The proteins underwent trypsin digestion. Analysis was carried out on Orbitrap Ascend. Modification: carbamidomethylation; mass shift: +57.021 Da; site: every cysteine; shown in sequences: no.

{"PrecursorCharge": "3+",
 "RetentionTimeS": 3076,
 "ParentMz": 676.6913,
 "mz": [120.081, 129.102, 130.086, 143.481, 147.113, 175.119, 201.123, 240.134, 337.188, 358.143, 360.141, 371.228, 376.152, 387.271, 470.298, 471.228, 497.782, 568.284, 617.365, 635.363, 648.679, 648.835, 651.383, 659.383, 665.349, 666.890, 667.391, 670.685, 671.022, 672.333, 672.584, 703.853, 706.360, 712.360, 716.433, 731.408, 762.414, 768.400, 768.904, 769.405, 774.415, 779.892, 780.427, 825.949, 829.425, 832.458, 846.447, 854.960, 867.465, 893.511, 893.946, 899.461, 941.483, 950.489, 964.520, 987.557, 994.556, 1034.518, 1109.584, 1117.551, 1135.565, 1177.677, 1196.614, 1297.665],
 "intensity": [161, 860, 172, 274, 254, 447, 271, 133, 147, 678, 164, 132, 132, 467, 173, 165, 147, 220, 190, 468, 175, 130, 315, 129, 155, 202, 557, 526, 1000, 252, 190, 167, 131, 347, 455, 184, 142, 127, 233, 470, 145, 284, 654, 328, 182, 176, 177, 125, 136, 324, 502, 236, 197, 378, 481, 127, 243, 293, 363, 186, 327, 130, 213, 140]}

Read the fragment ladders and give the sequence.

Charge 3+ and m/z 676.6913 put the neutral mass of the precursor at 2027.052 Da.

y ions read from the C-terminal end; the starting point is water plus a proton (19.018):
y1 147.113: +128.095 = K
y2 337.188: +190.075 = W(+3.99)
y? 651.383: +314.195 = an unassigned stretch
y? 780.427: +129.044 = E
y? 893.511: +113.084 = L/I
y? 994.556: +101.045 = T
y? 1109.584: +115.028 = D
y? 1196.614: +87.030 = S
y? 1297.665: +101.051 = T
Difference between MH+ and the last y ion: 730.39 = an unassigned stretch

b ions: N-terminus first, starting mass one proton (1.007):
b? 371.228: +370.221 = an unassigned stretch
b? 470.298: +99.070 = V
b? 617.365: +147.067 = F
b? 731.408: +114.043 = N
b? 832.458: +101.050 = T
b? 1034.518: +202.060 = maybe A + M, or D + S; order not shown
b? 1135.565: +101.047 = T

Together the steps give [gap 370.221]VFNTSDTLE[gap 314.195]W(+3.99)K, with each open stretch written as its mass. L is written for L/I.

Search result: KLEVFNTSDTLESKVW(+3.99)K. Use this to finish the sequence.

- KLE: calculated 370.222, observed 370.221
- SKV: calculated 314.195, observed 314.195
Calculated mass 2027.058 Da; observed 2027.052 Da.

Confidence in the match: fairly high, 90%
Fragment assignments: Imm-F 120.081; y1-H2O 129.102; y1-NH3 130.086; y1 147.113; y2 337.188; b3 371.228; b4 470.298; y8++ 497.782; b10++ 568.284; b5 617.365; y5 651.383; precursor-H2O+++ 670.685; precursor-NH3+++ 671.022; y12++ 706.360; b6 731.408; y6-H2O 762.414; y13++ 779.892; y6 780.427; y14++ 829.425; b7 832.458; b15++ 846.447; y7 893.511; y15++ 893.946; b16++ 941.483; y16++ 950.489; y8 994.556; b9 1034.518; y9 1109.584; b10-H2O 1117.551; b10 1135.565; y10 1196.614; y11 1297.665